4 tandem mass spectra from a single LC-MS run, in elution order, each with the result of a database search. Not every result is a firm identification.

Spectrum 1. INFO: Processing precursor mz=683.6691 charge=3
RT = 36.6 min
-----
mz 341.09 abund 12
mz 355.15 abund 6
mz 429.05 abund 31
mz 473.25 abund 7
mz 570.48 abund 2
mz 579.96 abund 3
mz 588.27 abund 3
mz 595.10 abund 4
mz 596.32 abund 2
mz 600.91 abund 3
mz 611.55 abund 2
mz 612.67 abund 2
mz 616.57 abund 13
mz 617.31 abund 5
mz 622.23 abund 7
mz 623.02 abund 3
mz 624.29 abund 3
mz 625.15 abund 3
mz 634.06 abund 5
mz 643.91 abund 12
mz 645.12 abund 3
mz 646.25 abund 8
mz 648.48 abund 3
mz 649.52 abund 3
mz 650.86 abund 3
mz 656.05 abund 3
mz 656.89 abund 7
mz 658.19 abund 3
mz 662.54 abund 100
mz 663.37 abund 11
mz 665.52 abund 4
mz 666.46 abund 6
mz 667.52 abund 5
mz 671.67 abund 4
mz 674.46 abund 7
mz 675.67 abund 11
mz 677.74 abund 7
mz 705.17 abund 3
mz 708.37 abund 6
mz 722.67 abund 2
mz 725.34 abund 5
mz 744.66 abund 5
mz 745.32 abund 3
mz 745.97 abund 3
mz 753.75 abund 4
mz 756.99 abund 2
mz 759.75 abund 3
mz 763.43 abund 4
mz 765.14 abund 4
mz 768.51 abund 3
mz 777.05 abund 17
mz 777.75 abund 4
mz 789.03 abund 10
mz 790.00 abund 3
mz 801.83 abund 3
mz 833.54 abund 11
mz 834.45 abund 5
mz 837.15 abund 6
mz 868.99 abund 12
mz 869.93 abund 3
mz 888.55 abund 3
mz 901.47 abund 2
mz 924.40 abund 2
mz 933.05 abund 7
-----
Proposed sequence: LAQALHEM(+15.99)REQ(+0.98)HDAQVR
Conf.: 0.95
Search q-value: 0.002; Order taken from the database: L1-Q3, H6-E7, M8-Q11, A14-R17
Peak annotations:
| m/z | ion |
|---|---|
| 473.25 | y(4) |
| 588.27 | y(5) |
| 643.91 | y(10)^2+ |
| 662.54 | b(11)^2+ |
| 725.34 | y(6) |
| 763.43 | b(7) |
| 777.05 | y(12)^2+ |
| 789.03 | b(13)^2+ |
| 833.54 | y(13)^2+ |
| 868.99 | y(14)^2+ |

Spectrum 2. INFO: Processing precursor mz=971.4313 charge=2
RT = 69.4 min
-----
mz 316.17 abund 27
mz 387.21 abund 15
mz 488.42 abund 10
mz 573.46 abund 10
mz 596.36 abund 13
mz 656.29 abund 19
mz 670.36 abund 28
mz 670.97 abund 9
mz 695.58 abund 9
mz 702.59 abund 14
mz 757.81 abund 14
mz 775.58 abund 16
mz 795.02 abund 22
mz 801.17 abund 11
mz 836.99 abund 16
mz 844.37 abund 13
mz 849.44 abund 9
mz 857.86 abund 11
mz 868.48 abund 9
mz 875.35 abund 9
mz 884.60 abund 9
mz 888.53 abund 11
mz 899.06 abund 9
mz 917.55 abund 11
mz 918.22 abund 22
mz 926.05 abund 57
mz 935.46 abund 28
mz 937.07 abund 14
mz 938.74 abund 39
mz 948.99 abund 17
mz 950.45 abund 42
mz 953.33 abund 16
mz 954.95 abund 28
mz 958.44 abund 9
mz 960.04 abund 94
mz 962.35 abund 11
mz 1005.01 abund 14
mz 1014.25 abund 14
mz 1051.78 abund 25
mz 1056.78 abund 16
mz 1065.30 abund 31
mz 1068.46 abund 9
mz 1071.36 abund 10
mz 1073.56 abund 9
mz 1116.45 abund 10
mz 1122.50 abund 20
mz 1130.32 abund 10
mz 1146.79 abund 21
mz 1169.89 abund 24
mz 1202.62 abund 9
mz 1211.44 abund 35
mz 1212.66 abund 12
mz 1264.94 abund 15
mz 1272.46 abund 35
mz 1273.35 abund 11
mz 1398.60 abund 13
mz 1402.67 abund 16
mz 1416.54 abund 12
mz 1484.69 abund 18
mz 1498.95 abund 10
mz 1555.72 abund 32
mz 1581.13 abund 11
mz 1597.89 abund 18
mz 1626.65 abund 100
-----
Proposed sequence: EAGSEPVPEQE(+14.02)STEAAPAE
Conf.: 0.25
Could also be: EAGSEPVPEQESTE(+14.02)AAPAE [0.10]
Peak annotations under the best match:
| m/z | ion |
|---|---|
| 316.17 | y(3) |
| 387.21 | y(4) |
| 670.36 | b(7) |
| 775.58 | y(8) |
| 918.22 | y(9) |
| 962.35 | precursor-H2O^2+ |
| 1272.46 | y(12) |
| 1273.35 | y(12) iso1 |
| 1484.69 | b(14) |
| 1555.72 | b(15) |
| 1597.89 | y(15) |
| 1626.65 | b(16) |

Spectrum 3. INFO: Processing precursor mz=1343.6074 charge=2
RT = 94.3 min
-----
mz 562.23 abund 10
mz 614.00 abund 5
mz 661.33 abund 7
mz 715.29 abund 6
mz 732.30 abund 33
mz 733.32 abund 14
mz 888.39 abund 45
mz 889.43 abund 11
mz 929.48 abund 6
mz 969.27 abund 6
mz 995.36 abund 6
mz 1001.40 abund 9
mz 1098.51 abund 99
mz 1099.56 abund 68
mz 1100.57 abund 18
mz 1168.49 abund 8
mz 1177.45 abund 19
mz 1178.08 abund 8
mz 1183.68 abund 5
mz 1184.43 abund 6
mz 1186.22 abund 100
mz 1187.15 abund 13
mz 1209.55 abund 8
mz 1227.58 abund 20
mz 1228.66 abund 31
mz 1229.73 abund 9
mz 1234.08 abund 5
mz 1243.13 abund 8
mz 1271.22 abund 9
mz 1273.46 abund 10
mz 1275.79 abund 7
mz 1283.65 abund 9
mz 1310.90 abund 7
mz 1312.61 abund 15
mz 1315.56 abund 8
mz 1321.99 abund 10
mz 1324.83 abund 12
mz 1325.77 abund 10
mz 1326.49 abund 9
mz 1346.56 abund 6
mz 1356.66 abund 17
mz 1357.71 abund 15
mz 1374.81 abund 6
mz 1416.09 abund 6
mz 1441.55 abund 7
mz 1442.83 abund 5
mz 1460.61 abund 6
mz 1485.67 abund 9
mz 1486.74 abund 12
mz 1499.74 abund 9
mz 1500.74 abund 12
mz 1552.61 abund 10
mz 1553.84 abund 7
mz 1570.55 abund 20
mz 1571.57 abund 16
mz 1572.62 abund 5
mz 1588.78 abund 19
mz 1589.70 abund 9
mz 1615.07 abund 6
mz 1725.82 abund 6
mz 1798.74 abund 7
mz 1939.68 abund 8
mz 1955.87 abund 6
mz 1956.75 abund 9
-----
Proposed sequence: TTIPEEEEE(+14.02)EEEEPIGVAVEEER
Conf.: 0.25
Could also be: TTIPEE(+14.02)EEEEEEEPIGVAVEEER [0.10]; TTIPE(+14.02)EEEEEEEEPIGVAVEEER [0.10]; TTIPEEE(+14.02)EEEEEEPIGVAVEEER [0.10]
Peak annotations under the best match:
| m/z | ion |
|---|---|
| 562.23 | y(4) |
| 661.33 | y(5) |
| 715.29 | y(6)-NH3 |
| 732.30 | y(6) |
| 733.32 | y(6) iso1 |
| 888.39 | y(8) |
| 889.43 | y(8) iso1 |
| 929.48 | b(8) |
| 1001.40 | y(9) |
| 1098.51 | y(10) |
| 1099.56 | y(10) iso1 |
| 1184.43 | b(10)-NH3 |
| 1186.22 | y(20)^2+ |
| 1209.55 | y(11)-H2O |
| 1227.58 | y(11) |
| 1312.61 | b(11)-H2O |
| 1356.66 | y(12) |
| 1357.71 | y(12) iso1 |
| 1441.55 | b(12)-H2O |
| 1485.67 | y(13) |
| 1570.55 | b(13)-H2O |
| 1571.57 | b(13)-H2O iso1 |
| 1798.74 | b(15) |

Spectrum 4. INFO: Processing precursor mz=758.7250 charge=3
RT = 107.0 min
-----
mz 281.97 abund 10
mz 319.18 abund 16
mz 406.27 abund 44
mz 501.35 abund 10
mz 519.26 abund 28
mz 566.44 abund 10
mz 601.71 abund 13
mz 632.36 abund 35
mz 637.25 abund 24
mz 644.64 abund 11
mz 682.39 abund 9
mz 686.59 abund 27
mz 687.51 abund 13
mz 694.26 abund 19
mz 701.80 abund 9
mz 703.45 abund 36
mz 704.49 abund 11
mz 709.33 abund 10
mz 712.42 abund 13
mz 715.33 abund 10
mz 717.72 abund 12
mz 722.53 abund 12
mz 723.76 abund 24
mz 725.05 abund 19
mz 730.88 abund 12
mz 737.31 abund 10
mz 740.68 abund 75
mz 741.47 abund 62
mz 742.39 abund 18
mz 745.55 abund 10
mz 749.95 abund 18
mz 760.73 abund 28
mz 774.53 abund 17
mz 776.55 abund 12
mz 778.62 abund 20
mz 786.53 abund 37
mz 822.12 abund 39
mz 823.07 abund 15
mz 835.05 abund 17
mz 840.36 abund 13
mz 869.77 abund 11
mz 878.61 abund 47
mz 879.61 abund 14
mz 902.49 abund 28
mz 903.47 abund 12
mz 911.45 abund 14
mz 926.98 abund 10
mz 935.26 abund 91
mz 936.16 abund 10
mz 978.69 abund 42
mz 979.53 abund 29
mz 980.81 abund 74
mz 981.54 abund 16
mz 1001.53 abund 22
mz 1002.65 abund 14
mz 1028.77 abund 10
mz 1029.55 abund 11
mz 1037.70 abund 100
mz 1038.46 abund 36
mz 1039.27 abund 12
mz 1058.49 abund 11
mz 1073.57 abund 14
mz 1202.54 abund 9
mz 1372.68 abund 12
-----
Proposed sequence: not identified

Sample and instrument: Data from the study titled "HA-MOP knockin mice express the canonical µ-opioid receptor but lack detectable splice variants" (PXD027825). The sample was sourced from Mus musculus. Conditions of this sample: material: brain HA immunoprecipitate, HA-MOP gel band; genotype: HA-MOP knock-in (HA-tagged Oprm1); treatment: etonitazene; dose: 30 µg/kg i.p; time: 30 min; extract: anti-HA immunoprecipitation, in-gel tryptic digest. The sample was digested using trypsin. Fragmentation was carried out by CID, with LTQ Orbitrap Velos as the instrument. Expect fragment mass errors of up to 0.5 m/z.